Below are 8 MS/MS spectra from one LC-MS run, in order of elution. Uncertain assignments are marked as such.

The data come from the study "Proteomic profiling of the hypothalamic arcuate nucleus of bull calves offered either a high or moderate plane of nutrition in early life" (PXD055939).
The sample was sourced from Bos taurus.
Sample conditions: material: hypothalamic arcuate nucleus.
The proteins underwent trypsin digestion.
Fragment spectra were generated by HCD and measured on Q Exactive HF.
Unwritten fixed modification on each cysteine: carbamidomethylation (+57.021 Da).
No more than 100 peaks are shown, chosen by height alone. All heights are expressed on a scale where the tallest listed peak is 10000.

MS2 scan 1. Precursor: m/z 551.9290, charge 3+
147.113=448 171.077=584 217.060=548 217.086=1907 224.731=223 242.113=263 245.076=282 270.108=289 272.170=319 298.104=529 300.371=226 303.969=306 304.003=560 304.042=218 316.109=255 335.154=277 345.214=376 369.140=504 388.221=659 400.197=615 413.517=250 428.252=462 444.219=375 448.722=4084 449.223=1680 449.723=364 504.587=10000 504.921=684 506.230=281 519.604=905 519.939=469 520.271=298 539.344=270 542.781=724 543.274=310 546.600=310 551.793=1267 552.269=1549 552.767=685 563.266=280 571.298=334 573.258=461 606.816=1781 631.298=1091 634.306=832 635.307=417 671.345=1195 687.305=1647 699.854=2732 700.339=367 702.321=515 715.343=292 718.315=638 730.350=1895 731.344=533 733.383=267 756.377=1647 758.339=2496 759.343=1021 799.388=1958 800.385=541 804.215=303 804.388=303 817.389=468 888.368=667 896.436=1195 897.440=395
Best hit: REAGSEGAPPAPEEEK
Reliability: 90%
Could also be: none found
Calculated monoisotopic mass: 1652.7642 Da
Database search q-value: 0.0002
Source protein: Hypoxia up-regulated protein 1 (HYOU1, A0A3Q1MJM1)
Fragment matches: 147.113 y1, 335.154 b7-H2O²⁺, 400.197 y7²⁺, 448.722 y8²⁺, 449.223 y8²⁺ M+1, 449.723 y8²⁺ M+2, 631.298 y5, 687.305 b7, 702.321 y6, 730.350 a8, 758.339 b8, 759.343 b8 M+1, 799.388 y7, 800.385 y7 M+1, 896.436 y8, 897.440 y8 M+1

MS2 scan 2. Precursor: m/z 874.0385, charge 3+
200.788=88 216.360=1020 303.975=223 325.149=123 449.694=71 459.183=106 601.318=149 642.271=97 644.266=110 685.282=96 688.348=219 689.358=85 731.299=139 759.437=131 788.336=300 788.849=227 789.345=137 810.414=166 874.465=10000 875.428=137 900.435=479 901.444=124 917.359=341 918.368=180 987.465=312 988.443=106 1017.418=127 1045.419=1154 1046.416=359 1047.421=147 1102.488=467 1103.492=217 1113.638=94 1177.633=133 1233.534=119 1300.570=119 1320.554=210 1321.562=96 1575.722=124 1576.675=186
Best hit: RGGDEESGEQPSASMDSPDSPDELK
Reliability: 90%
Could also be: none found
Calculated monoisotopic mass: 2619.0878 Da
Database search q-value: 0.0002
Source protein: A-kinase anchoring protein 12 (AKAP12, A0A3Q1MSB2)
Fragment matches: 459.183 b9²⁺, 601.318 y5, 642.271 b13-NH3²⁺, 644.266 b6, 685.282 b14-H2O²⁺, 688.348 y6, 689.358 y6 M+1, 731.299 b7, 788.336 y15²⁺, 900.435 y8, 901.444 y8 M+1, 917.359 b9, 918.368 b9 M+1, 987.465 y9, 1017.418 a10, 1045.419 b10, 1046.416 b10 M+1, 1047.421 b10 M+2, 1102.488 y10, 1103.492 y10 M+1, 1233.534 y11, 1320.554 y12, 1321.562 y12 M+1

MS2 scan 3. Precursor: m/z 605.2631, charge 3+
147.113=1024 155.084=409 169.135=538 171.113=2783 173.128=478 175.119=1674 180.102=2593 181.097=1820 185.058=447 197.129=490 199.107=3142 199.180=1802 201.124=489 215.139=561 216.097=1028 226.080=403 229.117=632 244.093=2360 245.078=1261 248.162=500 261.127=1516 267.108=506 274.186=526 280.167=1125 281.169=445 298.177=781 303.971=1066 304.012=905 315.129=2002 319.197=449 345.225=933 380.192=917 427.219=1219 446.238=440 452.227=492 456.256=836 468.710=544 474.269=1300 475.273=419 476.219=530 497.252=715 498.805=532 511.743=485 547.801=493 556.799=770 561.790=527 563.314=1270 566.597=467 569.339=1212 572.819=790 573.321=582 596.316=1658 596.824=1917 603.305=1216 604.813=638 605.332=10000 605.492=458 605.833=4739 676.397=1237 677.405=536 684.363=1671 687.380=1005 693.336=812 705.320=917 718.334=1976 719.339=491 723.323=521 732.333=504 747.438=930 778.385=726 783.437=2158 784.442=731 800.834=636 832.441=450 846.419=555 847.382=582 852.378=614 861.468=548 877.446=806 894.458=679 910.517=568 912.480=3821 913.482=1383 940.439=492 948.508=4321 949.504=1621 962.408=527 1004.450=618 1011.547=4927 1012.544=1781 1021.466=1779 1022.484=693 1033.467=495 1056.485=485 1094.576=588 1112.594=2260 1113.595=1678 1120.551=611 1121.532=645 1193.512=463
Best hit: EHLLDDEDEDEEAVR
Reliability: 90%
Could also be: none found
Calculated monoisotopic mass: 1812.7650 Da
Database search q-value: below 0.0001
Source protein: WD repeat-containing protein 7 (WDR7, E1BEC1)
Fragment matches: 175.119 y1, 267.108 b2, 274.186 y2, 345.225 y3, 380.192 b3, 456.256 y4-H2O, 474.269 y4, 475.273 y4 M+1, 603.305 y5, 705.320 b6-H2O, 718.334 y6, 719.339 y6 M+1, 723.323 b6, 847.382 y7, 852.378 b7, 962.408 y8
Likely co-fragmented peptide: LM(ox)SNALSTVTR, charge 2, m/z 604.82; its peaks: 261.127 b2, 563.314 y5, 676.397 y6, 747.438 y7, 948.508 y9

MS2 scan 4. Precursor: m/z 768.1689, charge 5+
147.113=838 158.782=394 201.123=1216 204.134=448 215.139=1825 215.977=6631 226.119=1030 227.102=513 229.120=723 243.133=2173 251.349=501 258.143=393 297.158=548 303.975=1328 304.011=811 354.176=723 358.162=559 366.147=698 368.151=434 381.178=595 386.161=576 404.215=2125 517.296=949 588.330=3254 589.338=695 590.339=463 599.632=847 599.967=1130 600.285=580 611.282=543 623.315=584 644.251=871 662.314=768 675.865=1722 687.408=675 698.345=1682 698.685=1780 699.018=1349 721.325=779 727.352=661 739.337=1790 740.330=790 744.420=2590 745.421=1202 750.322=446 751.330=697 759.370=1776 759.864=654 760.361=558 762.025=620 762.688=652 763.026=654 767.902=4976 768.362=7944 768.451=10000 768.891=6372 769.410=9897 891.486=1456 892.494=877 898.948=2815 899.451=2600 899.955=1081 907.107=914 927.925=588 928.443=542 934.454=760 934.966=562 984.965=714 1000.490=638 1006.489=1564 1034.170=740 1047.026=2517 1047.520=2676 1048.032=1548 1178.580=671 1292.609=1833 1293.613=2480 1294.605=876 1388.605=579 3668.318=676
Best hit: EGAQPGAQPGPEPAAEEQPQAPEQFEEAAAHSTPVRK
Reliability: 60%
Could also be: none of these - 40%
Fragment matches: 147.113 y1, 226.119 PGA internal, 297.158 AQP internal, 354.176 QPQ internal, 368.151 b4-H2O, 381.178 PGPE internal, 386.161 b4, 599.632 y16³⁺, 599.967 y16³⁺ M+1, 611.282 b7, 623.315 y17³⁺, 687.408 y6, 698.345 y19³⁺, 698.685 y19³⁺ M+1, 699.018 y19³⁺ M+2, 721.325 b8-H2O, 739.337 b8, 898.948 y16²⁺, 899.451 y16²⁺ M+1, 899.955 y16²⁺ M+2, 934.454 y17²⁺, 1047.026 y19²⁺, 1047.520 y19²⁺ M+1
Likely co-fragmented peptide: IEDGNDFGVAIQEK, charge 2, m/z 767.87; its peaks: 243.133 b2, 358.162 b3, 404.215 y3, 517.296 y4, 588.330 y5, 644.251 b6, 744.420 y7, 891.486 y8, 1292.609 y12

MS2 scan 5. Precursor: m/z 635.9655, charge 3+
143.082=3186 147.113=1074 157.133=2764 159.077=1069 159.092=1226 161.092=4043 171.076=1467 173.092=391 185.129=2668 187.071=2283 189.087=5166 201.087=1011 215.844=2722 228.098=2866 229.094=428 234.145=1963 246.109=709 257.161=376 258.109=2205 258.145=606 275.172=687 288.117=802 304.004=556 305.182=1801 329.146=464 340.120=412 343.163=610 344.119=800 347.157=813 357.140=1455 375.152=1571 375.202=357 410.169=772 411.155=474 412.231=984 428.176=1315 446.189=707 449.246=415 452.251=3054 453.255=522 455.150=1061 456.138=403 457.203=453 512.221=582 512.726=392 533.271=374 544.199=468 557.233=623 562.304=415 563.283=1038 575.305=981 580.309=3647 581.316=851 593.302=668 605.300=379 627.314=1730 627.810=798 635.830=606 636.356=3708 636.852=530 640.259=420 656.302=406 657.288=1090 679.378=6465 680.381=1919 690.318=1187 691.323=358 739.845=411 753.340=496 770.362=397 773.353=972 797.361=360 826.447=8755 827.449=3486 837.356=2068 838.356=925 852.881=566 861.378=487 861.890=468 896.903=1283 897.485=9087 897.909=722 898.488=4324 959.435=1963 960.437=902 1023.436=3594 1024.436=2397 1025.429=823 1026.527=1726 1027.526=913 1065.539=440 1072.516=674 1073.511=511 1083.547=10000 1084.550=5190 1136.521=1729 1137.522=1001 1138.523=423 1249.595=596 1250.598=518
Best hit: IAENNDLLWM(ox)DYHQK
Reliability: 99%
Could also be: none found
Calculated monoisotopic mass: 1904.8727 Da
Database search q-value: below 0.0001
Source protein: Myc box-dependent-interacting protein 1 (BIN1, E1BNG8)
Fragment matches: 147.113 y1, 157.133 a2, 159.092 W immonium, 185.129 b2, 257.161 y2-H2O, 258.145 y2-NH3, 275.172 y2, 343.163 NDL internal, 344.119 NND internal, 412.231 y3, 457.203 NNDL internal, 512.221 y7²⁺, 512.726 y7²⁺ M+1, 640.259 b6-NH3, 657.288 b6, 690.318 y5, 691.323 y5 M+1, 739.845 y11²⁺, 753.340 b7-NH3, 770.362 b7, 773.353 y6-CH4SO, 837.356 y6, 838.356 y6 M+1, 852.881 y13-NH3²⁺, 861.378 y13²⁺, 896.903 y14²⁺, 959.435 y7-CH4SO, 960.437 y7-CH4SO M+1, 1023.436 y7, 1024.436 y7 M+1, 1072.516 y8-CH4SO, 1073.511 y8-CH4SO M+1, 1136.521 y8, 1137.522 y8 M+1, 1138.523 y8 M+2, 1249.595 y9, 1250.598 y9 M+1
Likely co-fragmented peptide: STGEAFVQFASK, charge 2, m/z 636.32; its peaks: 189.087 b2, 234.145 y2, 246.109 b3, 305.182 y3, 375.152 b4, 446.189 b5, 452.251 y4, 580.309 y5, 679.378 y6, 826.447 y7, 897.485 y8, 1026.527 y9, 1083.547 y10

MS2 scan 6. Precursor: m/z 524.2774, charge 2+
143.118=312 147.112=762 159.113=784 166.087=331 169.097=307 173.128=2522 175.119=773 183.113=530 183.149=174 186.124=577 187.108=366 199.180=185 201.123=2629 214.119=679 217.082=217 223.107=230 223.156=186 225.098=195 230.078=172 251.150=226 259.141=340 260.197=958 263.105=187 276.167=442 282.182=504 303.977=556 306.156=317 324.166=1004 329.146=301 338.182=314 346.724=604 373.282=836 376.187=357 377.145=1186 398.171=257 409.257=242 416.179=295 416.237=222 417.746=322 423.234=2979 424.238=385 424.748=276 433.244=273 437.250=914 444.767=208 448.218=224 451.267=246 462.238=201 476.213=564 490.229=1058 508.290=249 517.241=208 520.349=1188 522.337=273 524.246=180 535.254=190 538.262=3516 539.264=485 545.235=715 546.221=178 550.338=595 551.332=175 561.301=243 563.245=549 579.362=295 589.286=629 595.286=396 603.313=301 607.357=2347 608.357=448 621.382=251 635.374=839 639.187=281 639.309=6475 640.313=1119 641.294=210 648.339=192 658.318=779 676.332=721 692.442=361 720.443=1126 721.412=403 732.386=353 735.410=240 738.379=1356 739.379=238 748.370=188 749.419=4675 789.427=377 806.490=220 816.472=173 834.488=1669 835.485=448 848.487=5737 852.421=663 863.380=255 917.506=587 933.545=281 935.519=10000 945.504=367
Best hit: (pyro)-QESVLGLYR
Reliability: 75%
Could also be: none of these - 25%
Fragment matches: 175.119 y1, 338.182 y2, 451.267 y3, 508.290 y4, 621.382 y5, 720.443 y6
Likely co-fragmented peptide: VSHLLGINVTDFTR, charge 3, m/z 524.62; its peaks: 187.108 b2, 276.167 y2, 324.166 b3, 423.234 y3, 437.250 b4, 538.262 y4, 550.338 b5, 607.357 b6, 639.309 y5, 738.379 y6, 834.488 b8, 852.421 y7

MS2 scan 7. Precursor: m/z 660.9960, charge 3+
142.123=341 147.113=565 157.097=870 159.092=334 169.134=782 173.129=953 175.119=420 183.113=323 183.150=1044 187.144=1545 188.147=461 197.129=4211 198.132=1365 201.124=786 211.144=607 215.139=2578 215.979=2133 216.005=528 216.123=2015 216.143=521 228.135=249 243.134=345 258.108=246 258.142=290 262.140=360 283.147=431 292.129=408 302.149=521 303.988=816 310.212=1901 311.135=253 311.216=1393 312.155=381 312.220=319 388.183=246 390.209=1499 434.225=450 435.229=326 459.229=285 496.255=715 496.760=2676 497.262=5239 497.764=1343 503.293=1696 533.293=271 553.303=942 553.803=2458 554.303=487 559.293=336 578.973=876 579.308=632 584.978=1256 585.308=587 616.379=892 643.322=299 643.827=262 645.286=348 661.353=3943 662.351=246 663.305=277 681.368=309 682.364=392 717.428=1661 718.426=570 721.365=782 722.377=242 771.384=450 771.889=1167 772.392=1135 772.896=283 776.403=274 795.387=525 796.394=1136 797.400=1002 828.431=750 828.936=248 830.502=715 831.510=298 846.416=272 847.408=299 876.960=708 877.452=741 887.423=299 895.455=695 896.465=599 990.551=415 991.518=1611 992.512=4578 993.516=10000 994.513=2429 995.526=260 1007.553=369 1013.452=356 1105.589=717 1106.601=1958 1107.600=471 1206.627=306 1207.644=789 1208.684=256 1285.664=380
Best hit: ELYQEAQECLTLLSQR
Reliability: 90%
Could also be: none found
Calculated monoisotopic mass: 1979.9622 Da
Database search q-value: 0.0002
Source protein: Metaxin-1 (MTX1, Q2TBS1)
Fragment matches: 175.119 y1, 215.139 a2, 243.134 b2, 388.183 b3-H2O, 390.209 y3, 503.293 y4, 616.379 y5, 645.286 b5-H2O, 663.305 b5, 717.428 y6, 718.426 y6 M+1, 830.502 y7, 831.510 y7 M+1, 990.551 y8
Likely co-fragmented peptide: ITLPVDFVTADK, charge 2, m/z 659.87; its peaks: 147.113 y1, 262.140 y2, 434.225 y4, 533.293 y5, 795.387 y7, 991.518 y9

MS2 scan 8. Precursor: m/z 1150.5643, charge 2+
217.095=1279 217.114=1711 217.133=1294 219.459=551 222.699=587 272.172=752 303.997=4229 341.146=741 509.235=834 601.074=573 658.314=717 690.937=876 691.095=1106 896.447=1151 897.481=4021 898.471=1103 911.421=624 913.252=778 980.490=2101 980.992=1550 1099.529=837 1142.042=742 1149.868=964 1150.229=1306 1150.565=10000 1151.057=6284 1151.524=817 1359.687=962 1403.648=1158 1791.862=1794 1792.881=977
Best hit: GPGEPAPTSFFISDPSADAALPR
Reliability: 90%
Could also be: none found
Calculated monoisotopic mass: 2299.1121 Da
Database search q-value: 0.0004
Source protein: Centrosomal protein 170B (CEP170B, G3X6H0)
Fragment matches: 272.172 y2, 341.146 b4, 509.235 b6, 896.447 y17²⁺, 897.481 y9, 980.490 y19²⁺, 980.992 y19²⁺ M+1, 1099.529 y11, 1142.042 precursor-NH3²⁺, 1150.565 precursor²⁺, 1151.057 precursor²⁺ M+1, 1359.687 y13, 1403.648 b14